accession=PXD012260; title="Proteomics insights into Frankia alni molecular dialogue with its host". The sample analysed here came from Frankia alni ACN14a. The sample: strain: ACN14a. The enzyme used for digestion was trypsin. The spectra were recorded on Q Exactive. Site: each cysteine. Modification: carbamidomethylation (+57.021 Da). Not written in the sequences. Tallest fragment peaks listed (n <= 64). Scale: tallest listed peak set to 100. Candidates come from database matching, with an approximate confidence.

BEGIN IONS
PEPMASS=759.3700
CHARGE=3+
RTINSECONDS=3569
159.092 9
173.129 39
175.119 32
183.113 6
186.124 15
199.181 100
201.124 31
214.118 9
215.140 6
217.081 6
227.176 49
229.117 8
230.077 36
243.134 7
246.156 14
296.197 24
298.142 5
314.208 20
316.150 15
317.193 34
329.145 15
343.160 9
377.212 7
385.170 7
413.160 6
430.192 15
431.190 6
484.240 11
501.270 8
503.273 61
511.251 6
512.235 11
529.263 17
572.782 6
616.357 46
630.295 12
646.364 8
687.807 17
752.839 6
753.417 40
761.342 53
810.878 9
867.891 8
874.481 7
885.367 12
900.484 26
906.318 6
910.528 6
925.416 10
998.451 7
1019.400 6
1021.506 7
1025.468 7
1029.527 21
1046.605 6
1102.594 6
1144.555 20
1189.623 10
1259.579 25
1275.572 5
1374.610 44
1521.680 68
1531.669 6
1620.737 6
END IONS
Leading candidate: LLSLDNVFDDDEFHLWAAR 0.99
Molecular formula: C104H150N26O32
Calculated mass: 2275.0909 Da
Precursor error: -1.2 ppm
Explained intensity: 84%
Backbone bonds with an ion: 17 of 18
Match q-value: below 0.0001
Protein: DNA ligase (ligA, Q0RDH8)
Residues: 134-152
Order not fixed by the main ion series: none
Matched peaks: 159.092 is immonium W | 173.129 is int LS-CO | 175.119 is y1 | 183.113 is int LS-H2O | 186.124 is int NV-CO | 199.181 is a2 | 201.124 is int LS | 214.118 is int NV | 227.176 is b2 | 229.117 is int LD | 230.077 is int DN | 246.156 is y2 | 296.197 is b3-H2O | 298.142 is int SLD-H2O | 314.208 is b3 | 316.150 is int SLD | 317.193 is y3 | 329.145 is int DNV | 343.160 is int LDN | 377.212 is y6^2+ | 430.192 is int SLDN | 503.273 is y4 | 572.782 is y9^2+ | 616.357 is y5 | 630.295 is y10^2+ | 687.807 is y11^2+ | 753.417 is y6 | 761.342 is y12^2+ | 810.878 is y13^2+ | 867.891 is y14^2+ | 900.484 is y7 | 925.416 is y15^2+ | 1025.468 is y17^2+ | 1029.527 is y8 | 1144.555 is y9 | 1259.579 is y10 | 1374.610 is y11 | 1521.680 is y12 | 1620.737 is y13